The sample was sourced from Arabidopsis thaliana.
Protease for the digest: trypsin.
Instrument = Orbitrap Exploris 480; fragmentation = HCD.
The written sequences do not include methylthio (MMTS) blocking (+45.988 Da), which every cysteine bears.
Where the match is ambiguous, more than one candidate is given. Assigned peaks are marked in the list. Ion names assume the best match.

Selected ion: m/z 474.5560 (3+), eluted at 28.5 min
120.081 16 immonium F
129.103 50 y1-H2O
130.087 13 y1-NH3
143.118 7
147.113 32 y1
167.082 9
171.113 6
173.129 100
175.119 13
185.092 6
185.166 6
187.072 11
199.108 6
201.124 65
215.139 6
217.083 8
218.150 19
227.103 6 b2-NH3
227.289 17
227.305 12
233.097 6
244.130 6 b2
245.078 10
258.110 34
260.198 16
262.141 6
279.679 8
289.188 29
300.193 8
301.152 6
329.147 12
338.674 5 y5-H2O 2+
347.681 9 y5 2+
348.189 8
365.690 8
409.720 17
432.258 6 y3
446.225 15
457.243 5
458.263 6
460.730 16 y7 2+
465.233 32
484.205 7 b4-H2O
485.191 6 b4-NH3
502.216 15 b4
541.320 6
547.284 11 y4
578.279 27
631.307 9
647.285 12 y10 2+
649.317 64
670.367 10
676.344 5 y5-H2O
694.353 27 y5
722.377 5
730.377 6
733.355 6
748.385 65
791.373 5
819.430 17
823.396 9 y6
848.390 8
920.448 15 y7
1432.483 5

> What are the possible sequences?
KDEEPEFDREK
Probability: 99%